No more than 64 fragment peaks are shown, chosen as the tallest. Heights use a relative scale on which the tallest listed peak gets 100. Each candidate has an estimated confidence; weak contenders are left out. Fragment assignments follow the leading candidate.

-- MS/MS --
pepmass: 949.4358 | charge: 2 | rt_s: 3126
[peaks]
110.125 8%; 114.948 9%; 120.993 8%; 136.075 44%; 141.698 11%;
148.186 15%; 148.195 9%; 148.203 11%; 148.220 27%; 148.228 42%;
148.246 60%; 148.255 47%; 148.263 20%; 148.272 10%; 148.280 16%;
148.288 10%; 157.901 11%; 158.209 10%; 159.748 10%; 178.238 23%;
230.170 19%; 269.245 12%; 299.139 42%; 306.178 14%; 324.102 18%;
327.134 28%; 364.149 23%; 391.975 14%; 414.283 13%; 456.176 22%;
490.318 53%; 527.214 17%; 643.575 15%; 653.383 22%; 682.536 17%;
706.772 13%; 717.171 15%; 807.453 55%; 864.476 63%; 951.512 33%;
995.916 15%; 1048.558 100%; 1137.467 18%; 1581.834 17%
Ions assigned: 136.075 is immonium Y | 230.170 is whole tag | 299.139 is a2 | 324.102 is internal YC[+57.0215] | 327.134 is b2 | 364.149 is internal YEA | 456.176 is b3 | 490.318 is y3 | 527.214 is b4 | 653.383 is y4 | 807.453 is y6 | 864.476 is y7 | 951.512 is y8 | 1048.558 is y9
Putative peptide: YYEAYC[+57.0215]PSGPGYGGK[+229.1629]
Chance of being right: 99%
Theoretical neutral mass: 1896.8555 Da; Error: +0.8 ppm; Explained intensity: 51%; Bond coverage: 9 of 14; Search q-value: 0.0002; From protein: LIM zinc-binding domain-containing protein (LPP, A0ABI8AAJ6); Measured neutral mass: 1896.857 Da

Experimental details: Sample from Felis catus. The sample was digested using trypsin. Spectrometer: Orbitrap Fusion Lumos.